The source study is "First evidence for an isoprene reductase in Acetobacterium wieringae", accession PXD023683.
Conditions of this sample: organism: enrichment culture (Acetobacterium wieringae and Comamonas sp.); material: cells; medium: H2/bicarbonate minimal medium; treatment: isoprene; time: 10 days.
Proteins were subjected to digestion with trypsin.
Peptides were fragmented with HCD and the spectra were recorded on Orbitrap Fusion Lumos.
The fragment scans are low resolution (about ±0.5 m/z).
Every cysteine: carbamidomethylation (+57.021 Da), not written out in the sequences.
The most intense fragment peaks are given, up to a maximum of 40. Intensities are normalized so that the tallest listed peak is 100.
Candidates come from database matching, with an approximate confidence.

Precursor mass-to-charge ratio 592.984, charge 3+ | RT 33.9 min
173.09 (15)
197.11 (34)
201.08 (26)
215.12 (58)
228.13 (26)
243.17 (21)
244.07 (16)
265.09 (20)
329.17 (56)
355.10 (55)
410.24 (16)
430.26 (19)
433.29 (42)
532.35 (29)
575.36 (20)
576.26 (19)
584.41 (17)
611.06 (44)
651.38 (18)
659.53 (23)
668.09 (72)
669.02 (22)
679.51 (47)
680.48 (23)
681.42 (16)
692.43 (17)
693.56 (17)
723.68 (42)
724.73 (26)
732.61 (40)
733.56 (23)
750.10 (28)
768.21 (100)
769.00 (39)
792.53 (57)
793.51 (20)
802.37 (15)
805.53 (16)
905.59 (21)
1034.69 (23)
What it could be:
- ELAENGEEILFVGTKK, 99%
Monoisotopic mass: 1775.9305 Da
Bond coverage: 10 of 15
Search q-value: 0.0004
Measured neutral mass: 1775.930 Da
Order taken from the database: E1-L2, G6-E7, G13-K16
Peak assignments: y4 433.29; y5 532.35; y6 679.51; y7 792.53; y8 905.59; y9 1034.69; y11++ 611.06; y12++ 668.09; y13++ 732.61; y14++ 768.21; b2 243.17; b13-H2O++ 692.43; a2 215.12; y6 iso1 680.48; y7 iso1 793.51